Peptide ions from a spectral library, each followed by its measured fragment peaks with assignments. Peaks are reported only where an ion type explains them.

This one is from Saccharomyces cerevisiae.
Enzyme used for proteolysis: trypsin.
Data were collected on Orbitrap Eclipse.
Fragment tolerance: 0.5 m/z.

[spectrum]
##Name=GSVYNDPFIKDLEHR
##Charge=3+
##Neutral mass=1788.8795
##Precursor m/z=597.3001
#m/z  intensità  assegnazione
226.0  9  b3-H2O
244.1  2  b3
312.2  3  y2
399.2  3  y6++
441.2  4  y3
488.2  19  b9-H2O++
549.7  54  y13+++
578.8  35  y14+++
635.3  9  y10++
692.3  37  y11++
765.1  6  y12-H2O++
773.8  100  y12++
823.8  16  y13++
How sure: high